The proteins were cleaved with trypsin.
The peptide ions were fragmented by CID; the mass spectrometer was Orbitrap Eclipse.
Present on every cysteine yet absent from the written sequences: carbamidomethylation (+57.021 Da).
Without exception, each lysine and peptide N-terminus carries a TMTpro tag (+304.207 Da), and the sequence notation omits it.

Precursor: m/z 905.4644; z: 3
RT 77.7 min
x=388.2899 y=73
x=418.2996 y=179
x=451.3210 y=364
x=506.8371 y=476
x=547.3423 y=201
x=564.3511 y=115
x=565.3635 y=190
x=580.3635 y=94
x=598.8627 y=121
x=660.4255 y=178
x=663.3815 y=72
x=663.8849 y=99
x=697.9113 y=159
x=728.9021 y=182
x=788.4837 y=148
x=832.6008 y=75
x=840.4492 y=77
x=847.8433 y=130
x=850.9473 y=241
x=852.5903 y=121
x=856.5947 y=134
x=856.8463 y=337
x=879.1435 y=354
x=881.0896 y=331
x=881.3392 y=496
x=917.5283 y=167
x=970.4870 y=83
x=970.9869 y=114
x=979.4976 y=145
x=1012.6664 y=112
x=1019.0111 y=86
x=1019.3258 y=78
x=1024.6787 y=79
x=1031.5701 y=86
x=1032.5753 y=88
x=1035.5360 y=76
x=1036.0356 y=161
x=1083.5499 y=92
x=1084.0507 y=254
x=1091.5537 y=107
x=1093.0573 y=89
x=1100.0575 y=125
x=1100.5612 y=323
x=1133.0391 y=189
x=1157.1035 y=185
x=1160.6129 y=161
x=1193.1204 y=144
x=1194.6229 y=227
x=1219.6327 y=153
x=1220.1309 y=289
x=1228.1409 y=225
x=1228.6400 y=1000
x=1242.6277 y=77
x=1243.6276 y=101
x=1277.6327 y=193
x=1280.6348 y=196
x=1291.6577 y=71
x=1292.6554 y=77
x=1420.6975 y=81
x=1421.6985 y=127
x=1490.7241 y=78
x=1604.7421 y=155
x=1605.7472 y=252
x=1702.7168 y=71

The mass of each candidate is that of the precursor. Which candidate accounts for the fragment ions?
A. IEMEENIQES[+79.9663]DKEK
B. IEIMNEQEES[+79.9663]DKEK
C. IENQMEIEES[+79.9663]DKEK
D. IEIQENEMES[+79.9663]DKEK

D, i.e. IEIQENEMES[+79.9663]DKEK. Matched b and y ions stand at 11 for A, 11 for B, 10 for C and 15 for D.

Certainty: very strong, 99%
Annotated peaks: 506.8371 -> y3++ | 451.3210 -> y1+ | 1100.5612 -> y13-H3PO4++ M+1 | 1605.7472 -> b11-H3PO4+ M+1 | 547.3423 -> b2+ | 728.9021 -> y7-H3PO4++ | 418.2996 -> b1+ | 660.4255 -> b3+ | 917.5283 -> b5+ | 1036.0356 -> y12-H3PO4++ M+1 | 1160.6129 -> b7+ | 1604.7421 -> b11-H3PO4+ | 788.4837 -> b4+ | 1421.6985 -> b9+ M+1 | 1100.0575 -> y13-H3PO4++ | 598.8627 -> y5-H3PO4++ | 564.3511 -> y4++ | 1012.6664 -> y3+ | 663.8849 -> y6-H3PO4++ M+1 | 580.3635 -> y2+ | 1083.5499 -> b13-H3PO4++ | 1032.5753 -> b6+ M+1 | 1031.5701 -> b6+ | 1420.6975 -> b9+ | 1292.6554 -> b8+ M+1 | 1035.5360 -> y12-H3PO4++ | 663.3815 -> y6-H3PO4++ | 1702.7168 -> b11+ | 1291.6577 -> b8+